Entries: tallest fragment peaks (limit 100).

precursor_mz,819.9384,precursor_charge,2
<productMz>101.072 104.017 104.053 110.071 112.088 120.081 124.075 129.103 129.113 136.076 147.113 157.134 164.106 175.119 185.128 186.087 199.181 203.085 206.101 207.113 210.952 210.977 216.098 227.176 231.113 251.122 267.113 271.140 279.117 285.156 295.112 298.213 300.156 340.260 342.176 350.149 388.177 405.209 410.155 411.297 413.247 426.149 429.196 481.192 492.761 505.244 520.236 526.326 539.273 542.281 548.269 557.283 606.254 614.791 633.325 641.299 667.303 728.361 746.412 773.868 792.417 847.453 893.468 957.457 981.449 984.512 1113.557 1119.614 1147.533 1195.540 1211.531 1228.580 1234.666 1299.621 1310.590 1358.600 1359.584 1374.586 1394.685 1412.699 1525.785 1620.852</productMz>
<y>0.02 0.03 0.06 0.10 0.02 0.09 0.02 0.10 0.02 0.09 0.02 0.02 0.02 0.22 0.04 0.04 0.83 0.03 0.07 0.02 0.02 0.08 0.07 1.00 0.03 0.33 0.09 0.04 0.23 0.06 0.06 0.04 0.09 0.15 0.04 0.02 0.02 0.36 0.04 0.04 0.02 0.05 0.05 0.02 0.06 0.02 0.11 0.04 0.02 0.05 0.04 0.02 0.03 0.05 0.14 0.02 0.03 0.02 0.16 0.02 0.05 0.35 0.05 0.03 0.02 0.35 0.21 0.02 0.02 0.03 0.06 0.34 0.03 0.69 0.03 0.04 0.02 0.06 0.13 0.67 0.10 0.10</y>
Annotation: y1 +R at 175.119 | y3 +TE at 405.209 | y4 +D at 520.236 | y5 +L at 633.325 | y6 +L at 746.412 | y7 +T at 847.453 | y8 +H at 984.512 | y8++ at 492.761 | y9 +E at 1113.557 | y9++ at 557.283 | y10 +D at 1228.580 | y10++ at 614.791 | y11 +A at 1299.621 | y12 +I at 1412.699 | y13 +I at 1525.785 | b2 +LI at 227.176 | b3 +I at 340.260 | b4 +A at 411.297 | b5 +D at 526.326 | b7 +EH at 792.417 | b8 +T at 893.468 | b11 +LLD at 1234.666 | y9-H2O++ at 548.269 | y12-H2O at 1394.685 | a2 at 199.181 | int. IA-CO at 157.134 | int. IA at 185.128 | int. IIA at 298.213 | int. IAD at 300.156 | int. IADE at 429.196 | immonium H at 110.071 | immonium R-NH3 at 112.088 | immonium R at 129.113
Top hit: LIIADEHTLLDTER
Assignment confidence: 0.99
Chemical formula: C71H119N19O25 | Monoisotopic mass: 1637.8625 Da | Share of listed intensity explained: 73% | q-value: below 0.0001 | Residues whose order the peaks leave open: T12-E13

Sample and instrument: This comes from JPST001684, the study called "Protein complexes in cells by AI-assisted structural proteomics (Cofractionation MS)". The origin of the sample is Bacillus subtilis subsp. subtilis str. 168. Sample conditions: strain: 168. Digestion of the proteins employed trypsin. The mass spectrometer was Q Exactive.